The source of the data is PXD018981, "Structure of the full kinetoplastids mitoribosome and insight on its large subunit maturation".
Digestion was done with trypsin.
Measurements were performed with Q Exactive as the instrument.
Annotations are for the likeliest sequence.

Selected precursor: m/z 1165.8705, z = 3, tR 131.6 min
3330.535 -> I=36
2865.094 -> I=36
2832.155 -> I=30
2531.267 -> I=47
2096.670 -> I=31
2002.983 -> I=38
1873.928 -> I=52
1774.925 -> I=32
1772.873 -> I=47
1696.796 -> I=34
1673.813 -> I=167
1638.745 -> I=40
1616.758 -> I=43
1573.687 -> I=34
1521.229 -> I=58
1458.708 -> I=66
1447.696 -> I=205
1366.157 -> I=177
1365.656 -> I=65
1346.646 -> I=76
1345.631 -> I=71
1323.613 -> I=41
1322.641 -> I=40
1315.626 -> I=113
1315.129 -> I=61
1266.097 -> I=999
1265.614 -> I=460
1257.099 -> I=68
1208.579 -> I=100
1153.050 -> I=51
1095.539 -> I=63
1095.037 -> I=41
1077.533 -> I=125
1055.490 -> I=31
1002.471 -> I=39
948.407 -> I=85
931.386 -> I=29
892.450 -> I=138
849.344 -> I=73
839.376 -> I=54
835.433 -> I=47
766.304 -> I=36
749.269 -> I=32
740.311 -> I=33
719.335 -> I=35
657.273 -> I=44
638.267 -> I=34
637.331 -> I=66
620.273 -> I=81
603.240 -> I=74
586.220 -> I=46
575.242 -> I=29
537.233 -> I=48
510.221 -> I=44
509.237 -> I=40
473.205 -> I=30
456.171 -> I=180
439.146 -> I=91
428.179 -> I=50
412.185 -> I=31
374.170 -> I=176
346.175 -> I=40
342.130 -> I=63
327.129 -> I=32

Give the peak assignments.
| m/z | ion |
|---|---|
| 637.331 | y5+ |
| 835.433 | y7+ |
| 892.450 | y8+ |
| 1077.533 | y10+ |
| 1208.579 | y11+ |
| 1345.631 | y12+ |
| 1458.708 | y13+ |
| 1673.813 | y16+ |
| 1772.873 | y17+ |
| 1873.928 | y18+ |
| 2002.983 | y19+ |
| 1095.037 | y21++ |
| 1315.129 | y25++ |
| 1365.656 | y26++ |
| 327.129 | b3+ |
| 456.171 | b4+ |
| 603.240 | b5+ |
| 766.304 | b6+ |
| 1257.099 | y24-NH3++ |
| 439.146 | b4-NH3+ |
| 586.220 | b5-NH3+ |
| 749.269 | b6-NH3+ |
| 849.344 | b7-H2O+ |
| 948.407 | b8-H2O+ |
| 428.179 | a4+ |
| 575.242 | a5+ |
| 342.130 | internal PED |
| 374.170 | internal PEF |
| 412.185 | internal FYT |
| 537.233 | internal PEFY |
| 657.273 | internal PEDSVE |
| 1095.539 | y21++ isotope |
| 1315.626 | y25++ isotope |
| 1366.157 | y26++ isotope |

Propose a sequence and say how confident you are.
DNPEFYTVPEDSVETVGGTLHMGQGPTPTTYR (confident, 99%)

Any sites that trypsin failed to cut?
The peptide contains none.

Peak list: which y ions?
y5, y7, y8, y10, y11, y12, y13, y16, y17, y18, y19, y21, y25 and y26.